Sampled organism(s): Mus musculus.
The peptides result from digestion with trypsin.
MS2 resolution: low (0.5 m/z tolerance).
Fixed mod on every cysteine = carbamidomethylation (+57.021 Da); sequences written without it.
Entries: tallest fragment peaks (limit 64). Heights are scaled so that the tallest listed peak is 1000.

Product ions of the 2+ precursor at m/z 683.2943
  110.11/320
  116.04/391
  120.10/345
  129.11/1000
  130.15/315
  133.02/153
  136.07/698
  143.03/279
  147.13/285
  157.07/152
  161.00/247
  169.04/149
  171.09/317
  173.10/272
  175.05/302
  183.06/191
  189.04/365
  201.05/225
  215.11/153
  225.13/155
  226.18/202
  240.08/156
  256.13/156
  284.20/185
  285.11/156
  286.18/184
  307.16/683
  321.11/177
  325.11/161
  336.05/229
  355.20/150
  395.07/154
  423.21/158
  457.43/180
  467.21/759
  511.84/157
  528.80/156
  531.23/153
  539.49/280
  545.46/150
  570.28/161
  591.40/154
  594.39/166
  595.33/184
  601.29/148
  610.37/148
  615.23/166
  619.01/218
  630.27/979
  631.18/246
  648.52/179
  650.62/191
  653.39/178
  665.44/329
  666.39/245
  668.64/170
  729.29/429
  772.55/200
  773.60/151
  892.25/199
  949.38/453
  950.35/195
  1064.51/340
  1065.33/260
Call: STLDGYVYCCK
Certainty: 99%
Monoisotopic mass: 1364.5741 Da | Bonds covered: 9 of 10 | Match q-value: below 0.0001 | Organism: Mus musculus | Order not shown by the fragments: S1-T2
Ion assignments: {"147.13": "y1", "307.16": "y2", "467.21": "y3", "630.27": "y4", "729.29": "y5", "892.25": "y6", "949.38": "y7", "1064.51": "y8", "189.04": "b2", "129.11": "y1-H2O", "171.09": "b2-H2O", "284.20": "b3-H2O", "136.07": "immonium Y", "631.18": "y4 M+1", "950.35": "y7 M+1", "1065.33": "y8 M+1"}